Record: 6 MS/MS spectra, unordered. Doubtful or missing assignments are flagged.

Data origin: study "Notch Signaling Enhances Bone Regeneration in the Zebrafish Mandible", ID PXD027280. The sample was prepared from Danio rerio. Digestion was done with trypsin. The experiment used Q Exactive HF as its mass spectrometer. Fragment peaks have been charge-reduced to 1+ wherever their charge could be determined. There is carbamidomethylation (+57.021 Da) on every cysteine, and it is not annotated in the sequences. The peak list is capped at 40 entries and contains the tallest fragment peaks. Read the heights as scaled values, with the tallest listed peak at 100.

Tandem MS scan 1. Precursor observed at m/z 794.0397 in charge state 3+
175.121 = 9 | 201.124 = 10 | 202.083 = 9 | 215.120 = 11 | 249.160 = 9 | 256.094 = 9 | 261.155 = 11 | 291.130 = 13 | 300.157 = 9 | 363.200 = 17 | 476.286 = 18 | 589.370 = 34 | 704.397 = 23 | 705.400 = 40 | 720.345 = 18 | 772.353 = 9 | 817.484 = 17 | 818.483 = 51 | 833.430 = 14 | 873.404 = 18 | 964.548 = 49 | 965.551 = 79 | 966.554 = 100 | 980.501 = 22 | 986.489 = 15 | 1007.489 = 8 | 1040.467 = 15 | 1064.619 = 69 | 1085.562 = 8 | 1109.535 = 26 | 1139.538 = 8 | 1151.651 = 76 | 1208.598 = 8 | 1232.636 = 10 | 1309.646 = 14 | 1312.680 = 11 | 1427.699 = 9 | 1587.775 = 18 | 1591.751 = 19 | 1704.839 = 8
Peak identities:
b2	202.083
y6	772.353
y7	873.404
y8	986.489
y9	1085.562
y10	1232.636
y13	1591.751
y14	1704.839
Likeliest peptide: NSCGGSLITEEFVLTAAHCWK (probable, 90%)
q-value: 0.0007

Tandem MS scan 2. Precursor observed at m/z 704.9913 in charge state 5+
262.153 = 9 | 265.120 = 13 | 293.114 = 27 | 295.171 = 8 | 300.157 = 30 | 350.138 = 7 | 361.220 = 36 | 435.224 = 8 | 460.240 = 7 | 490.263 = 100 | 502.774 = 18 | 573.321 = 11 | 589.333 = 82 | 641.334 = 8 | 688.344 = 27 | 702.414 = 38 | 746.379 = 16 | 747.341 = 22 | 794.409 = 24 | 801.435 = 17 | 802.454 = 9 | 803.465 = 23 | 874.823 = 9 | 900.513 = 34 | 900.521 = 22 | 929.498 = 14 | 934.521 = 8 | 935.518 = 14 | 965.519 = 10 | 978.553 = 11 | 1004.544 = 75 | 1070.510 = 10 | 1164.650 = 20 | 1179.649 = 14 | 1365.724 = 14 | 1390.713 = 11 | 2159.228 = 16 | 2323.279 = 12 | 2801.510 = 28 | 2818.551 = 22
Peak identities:
y2	262.153
int. YT	265.120
int. EY	293.114
y5^2+	295.171
b3	300.157
int. GEY	350.138
y3	361.220
y4	490.263
y5	589.333
y6	702.414
y7	803.465
y8	900.513
b25-H2O	2801.510
Likeliest peptide: LGEYGFQNALIVRYTRKVPQVSTPTLVEVSR (probable, 90%)
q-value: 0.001

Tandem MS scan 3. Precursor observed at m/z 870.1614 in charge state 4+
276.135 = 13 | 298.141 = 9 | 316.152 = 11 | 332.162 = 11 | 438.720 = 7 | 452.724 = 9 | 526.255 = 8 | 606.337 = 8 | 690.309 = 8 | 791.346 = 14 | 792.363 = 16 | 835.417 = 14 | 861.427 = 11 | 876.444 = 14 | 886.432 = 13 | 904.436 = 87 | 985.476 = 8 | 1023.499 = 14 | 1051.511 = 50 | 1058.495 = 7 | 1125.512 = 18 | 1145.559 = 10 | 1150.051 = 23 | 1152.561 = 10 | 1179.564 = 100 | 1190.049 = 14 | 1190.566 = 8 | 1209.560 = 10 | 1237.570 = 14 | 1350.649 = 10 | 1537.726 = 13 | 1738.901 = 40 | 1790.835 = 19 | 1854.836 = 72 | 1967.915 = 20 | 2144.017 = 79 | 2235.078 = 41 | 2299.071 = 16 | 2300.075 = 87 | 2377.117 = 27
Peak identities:
int. FQ	276.135
int. PSF	332.162
b7^2+	452.724
b8^2+	526.255
b5	690.309
b6	791.346
a7	876.444
b7-H2O	886.432
b7	904.436
b8	1051.511
y10-CH4SO	1145.559
y21^2+	1150.051
b9	1179.564
y10	1209.560
y14	1537.726
y17-CH4SO	1790.835
y17	1854.836
y18	1967.915
y21-CH4SO	2235.078
y21	2299.071
Likeliest peptide: FRCPETLFQPSFIGMESAGIHETAYNSIM(ox)K (possible, 50%); else FRCPETLFQPSFIGMESAGIHETTYNGIM(ox)K (possible, 40%)
Another sequence also explains some of the peaks.

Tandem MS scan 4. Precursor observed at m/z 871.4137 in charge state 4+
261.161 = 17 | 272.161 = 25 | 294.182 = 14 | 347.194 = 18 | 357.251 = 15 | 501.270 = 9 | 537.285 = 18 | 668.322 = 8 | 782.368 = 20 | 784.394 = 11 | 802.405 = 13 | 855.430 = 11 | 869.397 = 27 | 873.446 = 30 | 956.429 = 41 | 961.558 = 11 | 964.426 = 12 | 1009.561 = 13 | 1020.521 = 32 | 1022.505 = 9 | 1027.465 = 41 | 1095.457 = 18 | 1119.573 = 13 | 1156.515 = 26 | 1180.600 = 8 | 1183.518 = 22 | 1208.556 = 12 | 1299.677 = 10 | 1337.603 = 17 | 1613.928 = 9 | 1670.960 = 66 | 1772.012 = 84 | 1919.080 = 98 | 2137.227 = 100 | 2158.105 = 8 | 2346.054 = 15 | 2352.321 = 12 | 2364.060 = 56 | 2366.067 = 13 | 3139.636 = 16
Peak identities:
y2	294.182
y4	537.285
y5	668.322
y6	782.368
b8-H2O	784.394
b8	802.405
b9-H2O	855.430
y7	869.397
b9	873.446
y8	956.429
b10	1020.521
y9	1027.465
b11	1119.573
y10	1156.515
y21-H2O	2346.054
y21	2364.060
Likeliest peptide: IGYNPASVAFVPISGWHGDNMLEASSNMGWFK (probable, 90%)
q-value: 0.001

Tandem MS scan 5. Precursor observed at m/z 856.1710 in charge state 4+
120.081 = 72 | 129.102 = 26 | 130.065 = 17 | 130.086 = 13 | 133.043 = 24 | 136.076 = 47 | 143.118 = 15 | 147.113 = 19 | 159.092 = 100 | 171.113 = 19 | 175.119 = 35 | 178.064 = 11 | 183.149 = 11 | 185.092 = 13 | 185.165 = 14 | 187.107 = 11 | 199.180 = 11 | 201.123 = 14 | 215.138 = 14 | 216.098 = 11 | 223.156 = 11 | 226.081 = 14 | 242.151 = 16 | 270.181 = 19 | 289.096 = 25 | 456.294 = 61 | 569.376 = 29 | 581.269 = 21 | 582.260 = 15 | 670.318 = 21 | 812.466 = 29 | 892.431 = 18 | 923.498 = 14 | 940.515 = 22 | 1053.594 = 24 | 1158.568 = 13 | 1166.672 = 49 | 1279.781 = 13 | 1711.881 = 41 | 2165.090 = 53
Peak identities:
immonium F	120.081
immonium C(cam)	133.043
immonium W	159.092
y1	175.119
a2	216.098
b2-H2O	226.081
int. LQ	242.151
int. CQ	289.096
y4	456.294
y5	569.376
b6-H2O	581.269
b6-NH3	582.260
b7	670.318
y7	812.466
y16^2+	923.498
y8	940.515
y9	1053.594
y10	1166.672
y11	1279.781
y19	2165.090
Likeliest peptide: ENGANLAICQWGFDDEANHLLLQNELPAIR (probable, 90%)
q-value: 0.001

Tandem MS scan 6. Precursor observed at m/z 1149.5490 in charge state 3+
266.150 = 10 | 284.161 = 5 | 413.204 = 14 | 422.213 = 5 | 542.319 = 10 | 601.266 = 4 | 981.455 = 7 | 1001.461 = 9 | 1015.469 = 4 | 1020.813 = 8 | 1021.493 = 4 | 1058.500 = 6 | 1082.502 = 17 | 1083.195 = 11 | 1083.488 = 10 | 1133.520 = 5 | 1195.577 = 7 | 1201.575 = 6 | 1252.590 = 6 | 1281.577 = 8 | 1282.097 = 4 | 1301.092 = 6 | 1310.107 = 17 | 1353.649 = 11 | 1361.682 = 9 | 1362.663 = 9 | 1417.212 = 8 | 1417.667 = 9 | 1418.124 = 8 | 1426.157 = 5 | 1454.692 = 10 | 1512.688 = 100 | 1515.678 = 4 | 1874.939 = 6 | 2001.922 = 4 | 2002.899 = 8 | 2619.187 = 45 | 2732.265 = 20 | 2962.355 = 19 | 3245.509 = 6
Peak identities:
y8	981.455
y9	1082.502
y10	1195.577
y12	1353.649
y13	1454.692
Likeliest peptide: SLP(ox)SVETLGCTSVICSDK(ac)TGTLTTNQMCVTK (possible, 45%); else SLPSVETLGCTSVICSDKTGTLTTNQM(ox)CVTK(ac) (unlikely, 5%)
Same sequence; the site is what is uncertain.